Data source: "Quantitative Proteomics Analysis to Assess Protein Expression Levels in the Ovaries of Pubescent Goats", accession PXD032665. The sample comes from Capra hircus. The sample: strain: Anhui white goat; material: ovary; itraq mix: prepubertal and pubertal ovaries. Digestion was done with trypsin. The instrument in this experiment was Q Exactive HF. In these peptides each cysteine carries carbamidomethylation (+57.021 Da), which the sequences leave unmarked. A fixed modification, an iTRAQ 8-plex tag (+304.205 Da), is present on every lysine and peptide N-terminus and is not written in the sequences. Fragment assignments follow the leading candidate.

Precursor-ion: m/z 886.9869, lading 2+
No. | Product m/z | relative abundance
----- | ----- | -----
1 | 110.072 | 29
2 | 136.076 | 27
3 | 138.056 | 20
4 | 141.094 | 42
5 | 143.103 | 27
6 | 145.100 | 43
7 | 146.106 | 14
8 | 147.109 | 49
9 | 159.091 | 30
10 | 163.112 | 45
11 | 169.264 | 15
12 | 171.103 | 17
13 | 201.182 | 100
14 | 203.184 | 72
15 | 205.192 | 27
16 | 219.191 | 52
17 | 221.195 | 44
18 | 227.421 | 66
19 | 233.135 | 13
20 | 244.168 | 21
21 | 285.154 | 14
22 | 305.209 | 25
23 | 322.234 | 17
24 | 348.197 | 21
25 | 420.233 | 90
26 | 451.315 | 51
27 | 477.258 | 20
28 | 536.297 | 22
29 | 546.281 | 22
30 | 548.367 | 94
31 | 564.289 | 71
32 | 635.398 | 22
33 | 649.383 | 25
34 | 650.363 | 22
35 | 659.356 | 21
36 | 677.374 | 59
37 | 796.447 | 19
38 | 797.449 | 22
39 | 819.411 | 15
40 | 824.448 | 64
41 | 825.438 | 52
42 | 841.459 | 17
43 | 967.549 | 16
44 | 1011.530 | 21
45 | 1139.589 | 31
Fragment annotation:
W immonium	159.091
cleaved tag	305.209
b1	420.233
y1	451.315
b2	477.258
a3	536.297
b3-H2O	546.281
y2	548.367
b3	564.289
y3	635.398
b4-H2O	659.356
b4	677.374
a5	796.447
b5	824.448
Rank 1: DGSLFWQSPK [99%]
Molecular formula: C68[13C]14H125N19[15N]2O22
Calculated mass: 1771.9718 Da
Mass error: -7.1 ppm
Explained intensity: 38%
Backbone bonds with an ion: 8 of 9
Protein match: Ubiquitin-like modifier-activating enzyme 6 (UBA6, A0A452F3E6)
Residues: 730-739
Organism: Capra hircus
Order not fixed by the main ion series: W6-Q7